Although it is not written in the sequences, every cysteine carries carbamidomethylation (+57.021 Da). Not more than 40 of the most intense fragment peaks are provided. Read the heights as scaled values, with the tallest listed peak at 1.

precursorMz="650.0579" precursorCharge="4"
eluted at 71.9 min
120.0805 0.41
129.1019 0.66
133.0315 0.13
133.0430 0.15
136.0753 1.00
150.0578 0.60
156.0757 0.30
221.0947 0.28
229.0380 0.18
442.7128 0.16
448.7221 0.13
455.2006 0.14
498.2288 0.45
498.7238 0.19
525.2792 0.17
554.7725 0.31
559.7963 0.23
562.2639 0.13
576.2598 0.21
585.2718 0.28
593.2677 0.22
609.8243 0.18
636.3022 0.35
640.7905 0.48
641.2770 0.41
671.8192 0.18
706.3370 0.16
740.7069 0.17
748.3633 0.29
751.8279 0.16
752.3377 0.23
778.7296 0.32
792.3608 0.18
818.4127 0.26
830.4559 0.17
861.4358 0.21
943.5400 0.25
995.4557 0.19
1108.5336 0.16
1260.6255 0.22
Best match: KDHADVSNQLYACYAIGKDVQAM [high]
Modified residues: only the fixed ones
Bond coverage: 7 of 22
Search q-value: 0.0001
From protein: V-type proton ATPase subunit B, brain isoform (ATP6V1B2, P21281)
Neutral mass: 2596.202 Da
Stretches of unproven order: K1-Q9, C13-I16, G17-Q21
Ions assigned:
* 150.06 = y1
* 221.09 = y2
* 748.36 = y7
* 995.46 = b9
* 498.23 = b9(2+)
* 1108.53 = b10
* 554.77 = b10(2+)
* 636.30 = b11(2+)
* 671.82 = b12(2+)
* 133.04 = imm C(cam)
* 136.08 = imm Y

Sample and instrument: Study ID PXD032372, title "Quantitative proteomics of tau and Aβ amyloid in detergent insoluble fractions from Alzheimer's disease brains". In terms of species, the sample is from Homo sapiens. Recorded for this sample: material: frontal cortex; clinical group: Alzheimer's disease. Digested with Lys-N. Fragmentation was carried out by HCD, with Orbitrap Eclipse as the instrument.